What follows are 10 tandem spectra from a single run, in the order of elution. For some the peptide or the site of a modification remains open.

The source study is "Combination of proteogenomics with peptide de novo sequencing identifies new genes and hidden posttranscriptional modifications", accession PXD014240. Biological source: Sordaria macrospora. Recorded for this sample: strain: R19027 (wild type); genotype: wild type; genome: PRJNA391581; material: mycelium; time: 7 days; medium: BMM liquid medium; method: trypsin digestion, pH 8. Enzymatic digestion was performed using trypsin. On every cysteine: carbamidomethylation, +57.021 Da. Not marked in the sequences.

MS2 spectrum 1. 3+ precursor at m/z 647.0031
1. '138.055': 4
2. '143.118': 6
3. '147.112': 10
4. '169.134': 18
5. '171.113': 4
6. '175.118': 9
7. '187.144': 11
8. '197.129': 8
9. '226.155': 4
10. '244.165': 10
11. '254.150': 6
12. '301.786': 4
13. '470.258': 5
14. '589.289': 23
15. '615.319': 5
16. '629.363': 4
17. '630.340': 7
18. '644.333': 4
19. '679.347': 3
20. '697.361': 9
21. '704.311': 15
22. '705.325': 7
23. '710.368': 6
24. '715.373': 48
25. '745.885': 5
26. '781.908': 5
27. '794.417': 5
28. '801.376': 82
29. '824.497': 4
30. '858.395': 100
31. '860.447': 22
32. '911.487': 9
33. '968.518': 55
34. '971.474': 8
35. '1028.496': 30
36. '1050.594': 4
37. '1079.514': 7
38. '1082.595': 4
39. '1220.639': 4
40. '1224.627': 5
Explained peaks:
mz,ion
858.40,y8
801.38,y7
968.52,b12
715.37,b9
1028.50,y10
589.29,y5
169.13,internal PV-CO
704.31,y6
147.11,y1
697.36,b9-H2O
911.49,b11
971.47,y9
197.13,internal PV
254.15,internal PVG
143.12,internal GI-CO
1224.63,y12
794.42,b10-H2O
644.33,b8
171.11,internal GI
Candidates: {"KAGTGAGTAPVGIGPN[+0.9840]GQEQK": "good, 90%"}
Modifications: deamidation on N16
Protein: FAM192A/Fyv6 N-terminal domain-containing protein (SMACR_00828, A0A8S9A0H8)
Position in protein: 88-108

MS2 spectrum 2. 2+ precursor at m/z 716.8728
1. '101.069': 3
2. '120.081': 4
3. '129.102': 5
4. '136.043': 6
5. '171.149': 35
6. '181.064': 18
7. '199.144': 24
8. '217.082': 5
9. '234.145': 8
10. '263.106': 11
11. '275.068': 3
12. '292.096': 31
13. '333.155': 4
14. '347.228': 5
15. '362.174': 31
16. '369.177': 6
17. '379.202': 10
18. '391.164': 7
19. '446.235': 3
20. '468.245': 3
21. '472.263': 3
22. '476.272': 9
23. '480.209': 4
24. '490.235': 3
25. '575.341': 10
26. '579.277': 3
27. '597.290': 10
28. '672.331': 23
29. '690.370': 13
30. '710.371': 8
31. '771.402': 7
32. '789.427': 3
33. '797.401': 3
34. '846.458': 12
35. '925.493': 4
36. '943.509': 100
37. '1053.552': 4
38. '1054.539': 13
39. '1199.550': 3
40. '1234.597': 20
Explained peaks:
mz,ion
943.51,y9
171.15,a2
292.10,internal M[+31.9898]Q
362.17,b3
199.14,b2
1234.60,y11
690.37,y6
1054.54,y10-NH3
846.46,y8
263.11,internal VM[+31.9898]
597.29,internal PGVDVE
575.34,y5
476.27,y4
234.15,y2
391.16,internal VM[+31.9898]Q
369.18,internal PGVD
347.23,y3
129.10,y1-H2O
1053.55,y10-H2O
925.49,y9-H2O
472.26,y9++
468.25,internal PGVDV
101.07,Imm-Q
789.43,y7
490.24,b4
Candidates: {"VVM[+31.9898]QPGVDVEISK": "good, 90%"}
Modifications: dioxidation on M3
Protein: Large ribosomal subunit protein uL6 alpha-beta domain-containing protein (SMACR_04274, A0A8S9A2S4)
Position in protein: 128-140

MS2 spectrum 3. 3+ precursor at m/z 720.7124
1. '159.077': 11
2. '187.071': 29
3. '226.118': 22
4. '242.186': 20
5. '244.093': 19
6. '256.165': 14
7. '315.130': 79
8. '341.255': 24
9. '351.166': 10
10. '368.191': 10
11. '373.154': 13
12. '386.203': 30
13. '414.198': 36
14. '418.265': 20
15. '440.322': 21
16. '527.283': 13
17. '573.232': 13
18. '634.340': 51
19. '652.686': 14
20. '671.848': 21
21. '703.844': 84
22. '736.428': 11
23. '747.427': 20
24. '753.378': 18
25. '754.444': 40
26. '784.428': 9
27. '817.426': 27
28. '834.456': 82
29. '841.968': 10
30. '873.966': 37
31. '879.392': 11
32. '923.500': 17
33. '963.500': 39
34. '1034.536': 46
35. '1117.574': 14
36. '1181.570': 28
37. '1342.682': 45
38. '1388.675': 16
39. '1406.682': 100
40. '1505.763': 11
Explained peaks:
mz,ion
1406.68,y13
703.84,y13++
834.46,y8
315.13,b3
634.34,y6
1034.54,y10
1342.68,y13-CH4SO
754.44,b7
963.50,y9
873.97,y16++
414.20,b4
386.20,a4
187.07,b2
1181.57,y11
817.43,y15++
341.26,internal VIK
226.12,internal PQ
671.85,y13-CH4SO++
440.32,internal VIKV
418.27,y4
242.19,y2-H2O
747.43,y7
244.09,internal DQ
753.38,y14++
923.50,y17++
1388.68,y13-H2O
1117.57,y11-CH4SO
573.23,internal PQM[+15.9949]AE
373.15,internal PQM[+15.9949]
527.28,b5
736.43,b7-H2O
1505.76,y14
159.08,a2
841.97,y16-CH4SO++
Candidates: {"ADQVIKVPQM[+15.9949]AESISEGTLK": "firm, 99%"}
Modifications: oxidation on M10
Protein: dihydrolipoyllysine-residue succinyltransferase (SMACR_08326, A0A8S8ZL88)
Position in protein: 39-58

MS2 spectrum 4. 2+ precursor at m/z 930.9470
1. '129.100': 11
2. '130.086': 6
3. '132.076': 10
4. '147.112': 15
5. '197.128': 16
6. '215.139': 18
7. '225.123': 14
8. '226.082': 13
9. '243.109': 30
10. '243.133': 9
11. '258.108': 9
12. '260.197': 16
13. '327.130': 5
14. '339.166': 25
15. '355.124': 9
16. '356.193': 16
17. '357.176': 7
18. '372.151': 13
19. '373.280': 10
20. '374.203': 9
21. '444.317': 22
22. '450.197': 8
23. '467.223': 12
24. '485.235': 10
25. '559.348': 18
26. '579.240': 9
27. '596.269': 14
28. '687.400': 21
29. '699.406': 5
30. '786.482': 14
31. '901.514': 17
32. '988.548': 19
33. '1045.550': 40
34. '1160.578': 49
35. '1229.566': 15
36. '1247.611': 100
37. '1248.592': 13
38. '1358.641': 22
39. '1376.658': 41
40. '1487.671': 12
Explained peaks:
mz,ion
1247.61,y12
1160.58,y11
1376.66,y13
1045.55,y10
243.11,internal NQ
339.17,b3-H2O
444.32,y4
1358.64,y13-H2O
687.40,y6
215.14,a2
559.35,y5
260.20,y2
356.19,internal LNQ
147.11,y1
786.48,y7
596.27,b5-H2O
225.12,b2-H2O
372.15,internal NQE
1487.67,y14-NH3
467.22,b4-H2O
485.24,b4
373.28,y3
258.11,internal QE
243.13,b2
357.18,b3
130.09,y1-NH3
Candidates: {"ELNQESDGSDVQDALLK": "firm, 99%"}
Modifications: none
Protein: Glutaredoxin domain-containing protein (SMACR_03922, A0A8S9A1F4)
Position in protein: 134-150

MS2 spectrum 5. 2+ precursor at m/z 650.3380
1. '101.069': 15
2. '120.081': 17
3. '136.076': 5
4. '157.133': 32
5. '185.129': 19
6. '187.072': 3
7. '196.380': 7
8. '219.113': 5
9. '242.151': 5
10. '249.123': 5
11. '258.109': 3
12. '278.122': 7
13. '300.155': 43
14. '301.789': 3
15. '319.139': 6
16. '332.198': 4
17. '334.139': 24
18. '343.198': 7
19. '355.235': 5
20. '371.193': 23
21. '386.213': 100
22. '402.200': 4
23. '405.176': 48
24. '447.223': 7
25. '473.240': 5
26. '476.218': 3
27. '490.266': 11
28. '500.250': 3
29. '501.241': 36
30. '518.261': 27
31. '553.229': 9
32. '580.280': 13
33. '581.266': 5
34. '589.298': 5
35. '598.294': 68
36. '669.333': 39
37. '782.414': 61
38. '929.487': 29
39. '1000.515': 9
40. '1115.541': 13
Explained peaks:
mz,ion
386.21,y4
598.29,y6
782.41,y8
300.16,b3
669.33,y7
501.24,y5
157.13,a2
929.49,y9
518.26,b5
334.14,internal DAF
371.19,b4
185.13,b2
120.08,Imm-F
1115.54,y11
490.27,a5
1000.52,y10
447.22,internal IDAF
343.20,a4
581.27,y6-NH3
219.11,internal AF
332.20,internal AFI
187.07,internal DA
500.25,b5-H2O
Candidates: {"AIDAFIAPN[+0.9840]GPGR": "firm, 98%"}
Modifications: deamidation on N9
Protein: Carnitine O-acetyltransferase, mitochondrial (SMACR_01845, A0A8S9A5W8)
Position in protein: 99-111

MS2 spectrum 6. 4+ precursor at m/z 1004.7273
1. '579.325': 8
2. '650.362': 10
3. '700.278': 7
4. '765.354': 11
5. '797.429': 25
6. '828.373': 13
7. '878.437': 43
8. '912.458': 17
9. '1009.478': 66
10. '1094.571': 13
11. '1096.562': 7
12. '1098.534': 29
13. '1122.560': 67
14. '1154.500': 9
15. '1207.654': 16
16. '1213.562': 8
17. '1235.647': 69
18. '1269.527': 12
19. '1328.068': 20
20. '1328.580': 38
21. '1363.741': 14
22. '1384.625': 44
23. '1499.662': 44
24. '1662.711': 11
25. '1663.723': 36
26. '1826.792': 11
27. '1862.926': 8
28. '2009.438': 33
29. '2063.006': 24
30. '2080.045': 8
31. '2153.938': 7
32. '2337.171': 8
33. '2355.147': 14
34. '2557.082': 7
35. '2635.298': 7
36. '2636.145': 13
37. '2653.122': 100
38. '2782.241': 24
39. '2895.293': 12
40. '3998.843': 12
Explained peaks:
mz,ion
2653.12,y23
1235.65,b11
1122.56,b10
1009.48,b9
1499.66,y13
1384.63,y12
878.44,b8
1098.53,y9
797.43,y7
2063.01,b19
912.46,y8
1207.65,a11
1363.74,b12
2636.15,y23-NH3
1094.57,a10
765.35,b7
1662.71,y14
650.36,y6
579.33,y5
1213.56,y10
1862.93,b17
2153.94,y18
Candidates: {"YRGTESALMIIKPTADDAEKYYN[+0.9840]GNDWDFASAFVR": "firm, 98%"}
Modifications: deamidation on N23
Protein: 5-oxoprolinase (SMACR_03136, A0A8S8ZXX1)
Position in protein: 610-644

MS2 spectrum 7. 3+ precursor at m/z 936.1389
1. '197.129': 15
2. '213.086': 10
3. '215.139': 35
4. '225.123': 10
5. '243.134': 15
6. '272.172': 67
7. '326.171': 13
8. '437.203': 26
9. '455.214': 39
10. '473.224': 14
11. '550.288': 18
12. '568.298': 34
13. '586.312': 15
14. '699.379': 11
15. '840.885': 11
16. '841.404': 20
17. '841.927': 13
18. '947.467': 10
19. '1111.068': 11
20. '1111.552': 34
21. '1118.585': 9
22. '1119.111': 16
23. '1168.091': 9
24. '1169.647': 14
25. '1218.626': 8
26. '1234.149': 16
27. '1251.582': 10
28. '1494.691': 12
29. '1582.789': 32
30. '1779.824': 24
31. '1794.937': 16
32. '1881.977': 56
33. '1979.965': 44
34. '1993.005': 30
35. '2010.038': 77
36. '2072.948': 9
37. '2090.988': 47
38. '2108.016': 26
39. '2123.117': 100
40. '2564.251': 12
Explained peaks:
mz,ion
2123.12,y21-H3PO4
2010.04,y20-H3PO4
272.17,y2
1881.98,y19-H3PO4
2090.99,y20-NH3
1979.97,y19
455.21,b4-H2O
215.14,a2
568.30,b5-H2O
1582.79,y16-H3PO4
2108.02,y20
1779.82,y17
1794.94,y18-H3PO4
586.31,b5
197.13,internal PV
243.13,b2
473.22,b4
2564.25,y24
1494.69,y14
1111.07,y21++
699.38,b6
840.89,y16++
225.12,b2-H2O
1251.58,y12
1118.59,b22-H2O++
Candidates: {"EIETLIQSLVGESRPVSVSTGANS[+79.9663]PR": "tentative, 40%", "EIETLIQSLVGESRPVSVS[+79.9663]TGANSPR": "speculative, 25%", "EIETLIQSLVGESRPVS[+79.9663]VSTGANSPR": "speculative, 10%", "EIETLIQSLVGESRPVSVST[+79.9663]GANSPR": "speculative, 5%"}
Protein: Cytoplasmic dynein 1 intermediate chain 2 (SMACR_04637, A0A8S9A4H4)
Position in protein: 54-79

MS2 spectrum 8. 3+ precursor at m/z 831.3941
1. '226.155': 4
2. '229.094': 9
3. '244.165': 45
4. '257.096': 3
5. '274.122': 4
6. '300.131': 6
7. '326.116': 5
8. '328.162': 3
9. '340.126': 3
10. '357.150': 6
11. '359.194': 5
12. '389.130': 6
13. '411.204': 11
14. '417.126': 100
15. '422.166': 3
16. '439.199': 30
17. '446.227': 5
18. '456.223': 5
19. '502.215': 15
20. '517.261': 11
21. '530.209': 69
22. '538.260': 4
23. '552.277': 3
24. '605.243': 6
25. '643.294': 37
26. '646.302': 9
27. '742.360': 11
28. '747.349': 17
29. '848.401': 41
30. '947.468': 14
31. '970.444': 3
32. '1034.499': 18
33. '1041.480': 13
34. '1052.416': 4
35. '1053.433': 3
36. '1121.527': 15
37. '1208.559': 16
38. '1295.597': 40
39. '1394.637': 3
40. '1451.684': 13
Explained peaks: -
Candidates: no peptide assigned

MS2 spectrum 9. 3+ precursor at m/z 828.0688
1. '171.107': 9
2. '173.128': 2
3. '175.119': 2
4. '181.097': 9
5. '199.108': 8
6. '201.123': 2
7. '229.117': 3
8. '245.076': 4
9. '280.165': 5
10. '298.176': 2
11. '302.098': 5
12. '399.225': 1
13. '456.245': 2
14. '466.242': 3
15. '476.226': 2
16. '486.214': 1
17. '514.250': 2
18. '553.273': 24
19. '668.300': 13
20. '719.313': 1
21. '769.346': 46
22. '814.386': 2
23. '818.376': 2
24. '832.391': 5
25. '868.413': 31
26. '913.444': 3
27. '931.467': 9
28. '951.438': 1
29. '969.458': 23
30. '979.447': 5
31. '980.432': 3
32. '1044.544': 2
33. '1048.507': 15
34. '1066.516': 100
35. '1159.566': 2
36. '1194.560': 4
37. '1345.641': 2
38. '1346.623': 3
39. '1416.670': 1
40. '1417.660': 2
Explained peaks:
mz,ion
1066.52,y10
769.35,y7
868.41,y8
553.27,y5
969.46,y9
1048.51,y10-H2O
668.30,y6
181.10,internal PT-H2O
931.47,b8
199.11,internal PT
302.10,internal DEG
832.39,b7
280.17,internal PTV-H2O
245.08,internal DE
1194.56,y12
913.44,b8-H2O
466.24,y4
229.12,internal LD
298.18,internal PTV
175.12,y1
514.25,internal PTVTD
456.25,b5
1044.54,b9
476.23,y9-H2O++
201.12,internal TV
1345.64,b12
814.39,b7-H2O
1159.57,b10
173.13,internal TV-CO
951.44,y9-H2O
1416.67,b13
399.23,internal PTVT
Candidates: {"IGLGDW[+3.9949]WVLDEGAPTVTDSSGFR": "tentative, 45%", "IGLGDWW[+3.9949]VLDEGAPTVTDSSGFR": "tentative, 45%"}
Protein: AMP-activated protein kinase glycogen-binding domain-containing protein (SMACR_07073, A0A8S8ZLW7)
Position in protein: 67-89

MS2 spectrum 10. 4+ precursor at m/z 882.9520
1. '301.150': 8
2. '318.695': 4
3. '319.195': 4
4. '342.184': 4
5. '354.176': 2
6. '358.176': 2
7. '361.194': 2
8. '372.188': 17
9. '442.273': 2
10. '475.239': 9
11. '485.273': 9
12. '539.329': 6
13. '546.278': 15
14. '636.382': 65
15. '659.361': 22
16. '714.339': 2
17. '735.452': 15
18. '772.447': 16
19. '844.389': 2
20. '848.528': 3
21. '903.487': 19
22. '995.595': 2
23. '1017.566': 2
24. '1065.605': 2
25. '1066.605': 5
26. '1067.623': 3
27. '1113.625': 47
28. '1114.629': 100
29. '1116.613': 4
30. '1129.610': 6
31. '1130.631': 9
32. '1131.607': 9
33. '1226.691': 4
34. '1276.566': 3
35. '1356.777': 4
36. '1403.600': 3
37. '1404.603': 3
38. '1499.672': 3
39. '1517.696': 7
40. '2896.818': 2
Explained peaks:
mz,ion
636.38,y6
735.45,y7
539.33,y5
319.20,y6++ iso1
318.70,y6++
848.53,y8
995.60,y9
442.27,y4
Candidates: {"SFADSWLVYPLHSTIATEDQEAAFLVPPPGLR as its M+1 isotope": "tentative, 60%"}